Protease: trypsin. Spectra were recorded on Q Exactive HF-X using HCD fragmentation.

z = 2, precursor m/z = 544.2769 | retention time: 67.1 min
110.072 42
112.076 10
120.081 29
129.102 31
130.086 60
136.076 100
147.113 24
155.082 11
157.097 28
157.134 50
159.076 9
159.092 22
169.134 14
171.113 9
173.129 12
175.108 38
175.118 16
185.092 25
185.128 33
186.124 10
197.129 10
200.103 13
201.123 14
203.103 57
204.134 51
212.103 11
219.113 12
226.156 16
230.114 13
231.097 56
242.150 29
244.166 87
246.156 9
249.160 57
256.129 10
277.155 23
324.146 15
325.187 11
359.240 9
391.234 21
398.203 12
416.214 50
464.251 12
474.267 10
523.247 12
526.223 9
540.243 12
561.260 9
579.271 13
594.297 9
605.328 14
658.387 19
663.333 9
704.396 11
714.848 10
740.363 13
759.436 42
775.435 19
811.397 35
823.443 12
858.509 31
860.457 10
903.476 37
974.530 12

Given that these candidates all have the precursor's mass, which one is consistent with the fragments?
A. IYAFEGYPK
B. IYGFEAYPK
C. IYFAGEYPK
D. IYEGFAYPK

Chosen: A (IYAFEGYPK). Series b and y, matched ions: 6 for A, 4 for B, 4 for C and 4 for D.

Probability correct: 0.99
Ions assigned: 120.081 = imm F | 129.102 = y1-H2O | 130.086 = y1-NH3 | 136.076 = imm Y | 147.113 = y1 | 226.156 = y2-H2O | 244.166 = y2 | 249.160 = a2 | 277.155 = b2 | 464.251 = y4 | 740.363 = y6 | 811.397 = y7
Likely co-fragmented peptide: TEVTLADIAR/2 at m/z 544.80, with 175.118 = y1 | 231.097 = b2 | 246.156 = y2 | 359.240 = y3 | 474.267 = y4 | 658.387 = y6 | 759.436 = y7 | 858.509 = y8